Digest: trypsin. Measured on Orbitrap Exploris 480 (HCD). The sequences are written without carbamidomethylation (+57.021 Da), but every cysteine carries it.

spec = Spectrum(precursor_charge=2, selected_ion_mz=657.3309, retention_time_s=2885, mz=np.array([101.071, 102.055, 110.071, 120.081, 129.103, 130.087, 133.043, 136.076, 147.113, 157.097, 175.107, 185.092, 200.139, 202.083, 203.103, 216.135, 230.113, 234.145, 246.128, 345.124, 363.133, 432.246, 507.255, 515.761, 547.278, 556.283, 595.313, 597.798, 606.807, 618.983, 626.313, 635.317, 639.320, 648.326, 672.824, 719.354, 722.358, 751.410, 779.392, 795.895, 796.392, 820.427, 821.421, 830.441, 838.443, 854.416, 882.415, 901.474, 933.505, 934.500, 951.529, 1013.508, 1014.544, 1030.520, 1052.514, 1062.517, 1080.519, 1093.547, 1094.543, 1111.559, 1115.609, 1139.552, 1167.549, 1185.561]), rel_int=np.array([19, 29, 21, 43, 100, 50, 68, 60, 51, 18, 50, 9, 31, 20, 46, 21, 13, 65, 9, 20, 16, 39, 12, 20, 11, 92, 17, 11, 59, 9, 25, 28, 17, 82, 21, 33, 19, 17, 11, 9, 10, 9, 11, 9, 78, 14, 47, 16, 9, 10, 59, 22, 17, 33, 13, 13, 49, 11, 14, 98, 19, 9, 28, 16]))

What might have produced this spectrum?
TTCLSRYPTSK, near certain, 99%

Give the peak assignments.
mz,ion
147.11,y1
234.15,y2
432.25,y4
595.31,y5
751.41,y6
838.44,y7
951.53,y8
1111.56,y9
556.28,y9++
606.81,y10++
203.10,b2
363.13,b3
719.35,b6
882.42,b7
1080.52,b9
1167.55,b10
129.10,y1-H2O
130.09,y1-NH3
216.14,y2-H2O
820.43,y7-H2O
821.42,y7-NH3
934.50,y8-NH3
1093.55,y9-H2O
547.28,y9-H2O++
597.80,y10-H2O++
185.09,b2-H2O
345.12,b3-H2O
175.11,a2
854.42,a7
1139.55,a10
648.33,p-H2O++
133.04,C(cam) immonium
136.08,Y immonium
1094.54,y9-H2O M+1

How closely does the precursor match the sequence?
Against the calculated m/z of 657.3295, the error is +2.1 ppm.

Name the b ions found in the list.
b2, b3, b6, b7, b9 and b10.

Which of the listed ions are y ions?
y1, y2, y4, y5, y6, y7, y8, y9 and y10.

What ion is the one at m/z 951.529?
What appears at m/z 951.529 is y8, namely the last 8 residues (LSRYPTSK), charge 1+.